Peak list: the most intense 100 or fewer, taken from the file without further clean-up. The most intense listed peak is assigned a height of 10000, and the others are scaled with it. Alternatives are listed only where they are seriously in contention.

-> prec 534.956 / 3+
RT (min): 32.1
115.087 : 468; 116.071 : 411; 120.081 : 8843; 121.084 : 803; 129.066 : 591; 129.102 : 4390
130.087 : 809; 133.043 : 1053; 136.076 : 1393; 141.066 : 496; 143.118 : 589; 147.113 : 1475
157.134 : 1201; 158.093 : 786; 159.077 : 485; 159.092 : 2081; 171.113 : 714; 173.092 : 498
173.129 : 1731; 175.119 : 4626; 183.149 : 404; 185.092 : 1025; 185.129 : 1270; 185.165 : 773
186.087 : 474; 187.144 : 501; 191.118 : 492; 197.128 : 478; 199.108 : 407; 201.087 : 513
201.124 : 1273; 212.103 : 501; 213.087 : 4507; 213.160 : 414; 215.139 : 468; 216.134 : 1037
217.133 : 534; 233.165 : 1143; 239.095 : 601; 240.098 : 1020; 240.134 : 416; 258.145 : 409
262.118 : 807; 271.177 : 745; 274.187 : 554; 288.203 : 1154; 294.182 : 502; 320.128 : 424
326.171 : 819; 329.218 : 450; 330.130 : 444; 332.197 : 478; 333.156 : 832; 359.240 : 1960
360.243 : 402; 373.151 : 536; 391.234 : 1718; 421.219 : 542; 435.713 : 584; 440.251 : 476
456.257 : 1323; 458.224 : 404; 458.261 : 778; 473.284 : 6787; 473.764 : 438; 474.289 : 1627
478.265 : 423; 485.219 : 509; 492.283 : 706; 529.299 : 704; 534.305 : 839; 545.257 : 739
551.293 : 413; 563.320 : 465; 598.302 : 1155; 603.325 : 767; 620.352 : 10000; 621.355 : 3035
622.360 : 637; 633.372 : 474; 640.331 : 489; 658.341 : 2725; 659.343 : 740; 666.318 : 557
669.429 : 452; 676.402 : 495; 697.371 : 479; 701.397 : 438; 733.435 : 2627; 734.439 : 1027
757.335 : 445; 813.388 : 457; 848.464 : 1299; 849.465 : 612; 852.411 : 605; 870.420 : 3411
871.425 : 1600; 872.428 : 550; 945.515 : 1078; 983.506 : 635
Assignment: LSKEAEPDIFNAIR
Posterior probability: 0.99
Monoisotopic mass: 1601.8413 Da
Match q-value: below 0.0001
Precursor neutral mass: 1601.846 Da
Residues whose order the peaks leave open: L1-S2
Peak assignments:
F immonium 120.081
F immonium iso1 121.084
internal-AI-CO 157.134
y1-NH3+ 158.093
internal-EA-CO 173.092
a2+ 173.129
y1+ 175.119
internal-PD-CO 185.092
internal-AI 185.129
internal-NA 186.087
internal-EA 201.087
b2+ 201.124
internal-PD 213.087
internal-SK 216.134
internal-KE-H2O 240.134
internal-KE 258.145
internal-FN 262.118
y2-NH3+ 271.177
y2+ 288.203
internal-PDI 326.171
b3+ 329.218
internal-EAE 330.130
internal-FNA 333.156
y3+ 359.240
y3+ iso1 360.243
b8++ 435.713
b4-H2O+ 440.251
y4-NH3+ 456.257
internal-KEAE 458.224
b4+ 458.261
y4+ 473.284
y4+ iso1 474.289
b5+ 529.299
y5-NH3+ 603.325
y5+ 620.352
y5+ iso1 621.355
y5+ iso2 622.360
b6-H2O+ 640.331
b6+ 658.341
b6+ iso1 659.343
y6+ 733.435
y6+ iso1 734.439
y7+ 848.464
y7+ iso1 849.465
b8-H2O+ 852.411
b8+ 870.420
b8+ iso1 871.425
b8+ iso2 872.428
y8+ 945.515
b9+ 983.506
Another precursor seems to contribute: TM[Oxidation]ASTVSAC[Carbamidomethyl]LATPFK (3+), giving y1+ 147.113, y2+ 294.182, b3+ 320.128, y3+ 391.234, y4+ 492.283, y5+ 563.320, y6+ 676.402

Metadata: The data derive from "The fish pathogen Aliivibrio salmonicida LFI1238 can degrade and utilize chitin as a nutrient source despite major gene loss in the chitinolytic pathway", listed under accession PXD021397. The sample derives from Aliivibrio salmonicida LFI1238. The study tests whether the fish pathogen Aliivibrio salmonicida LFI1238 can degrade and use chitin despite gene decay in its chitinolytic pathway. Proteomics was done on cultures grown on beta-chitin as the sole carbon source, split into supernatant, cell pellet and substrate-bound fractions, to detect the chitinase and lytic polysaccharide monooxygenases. The sample: strain: LFI1238; medium: minimal medium with 1% beta-chitin as sole carbon source; time: mid-exponential phase. The protease here was trypsin. Measured on Q Exactive (HCD).